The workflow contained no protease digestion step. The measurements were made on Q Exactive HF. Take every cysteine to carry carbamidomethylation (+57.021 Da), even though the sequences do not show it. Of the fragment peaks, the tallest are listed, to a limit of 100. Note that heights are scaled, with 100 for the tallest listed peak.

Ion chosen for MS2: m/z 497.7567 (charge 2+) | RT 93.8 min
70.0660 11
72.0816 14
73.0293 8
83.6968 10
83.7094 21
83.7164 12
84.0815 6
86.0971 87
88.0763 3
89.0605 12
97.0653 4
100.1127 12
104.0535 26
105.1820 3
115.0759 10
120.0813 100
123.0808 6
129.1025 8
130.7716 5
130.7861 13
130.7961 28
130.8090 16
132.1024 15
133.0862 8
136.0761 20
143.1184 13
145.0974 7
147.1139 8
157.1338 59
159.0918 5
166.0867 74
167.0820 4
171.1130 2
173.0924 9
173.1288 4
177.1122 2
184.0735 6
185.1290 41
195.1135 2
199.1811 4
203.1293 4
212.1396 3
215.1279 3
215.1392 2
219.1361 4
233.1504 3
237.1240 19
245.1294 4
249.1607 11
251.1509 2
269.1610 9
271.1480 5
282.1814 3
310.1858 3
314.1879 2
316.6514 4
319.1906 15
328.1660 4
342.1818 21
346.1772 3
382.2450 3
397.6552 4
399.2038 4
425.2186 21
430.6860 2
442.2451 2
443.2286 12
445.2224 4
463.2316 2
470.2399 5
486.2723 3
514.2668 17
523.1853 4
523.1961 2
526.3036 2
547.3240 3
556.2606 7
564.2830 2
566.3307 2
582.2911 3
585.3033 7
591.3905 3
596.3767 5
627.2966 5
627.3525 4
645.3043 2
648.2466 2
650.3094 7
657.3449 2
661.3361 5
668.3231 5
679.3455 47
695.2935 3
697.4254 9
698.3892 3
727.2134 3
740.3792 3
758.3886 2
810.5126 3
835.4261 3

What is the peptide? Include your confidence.
ALMPPFTAF (prob. 0.99)

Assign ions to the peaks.
166.09  y1
237.12  y2
582.29  y5
679.35  y6
185.13  b2
657.34  b6
758.39  b7
564.28  y5-H2O
661.34  y6-H2O
740.38  b7-H2O
157.13  a2
145.10  internal-TA-CO
173.09  internal-TA
195.11  internal-PP
245.13  internal-PF
328.17  internal-PFT-H2O
342.18  internal-PPF
346.18  internal-PFT
443.23  internal-PPFT
514.27  internal-PPFTA
70.07  Imm-P
86.10  Imm-L/I
104.05  Imm-M
120.08  Imm-F
Probably co-isolated: AILTTLIHL (2+, m/z 497.82): y1 132.10, y2 269.16, y3 382.25, y5 596.38, y6 697.43, y7 810.51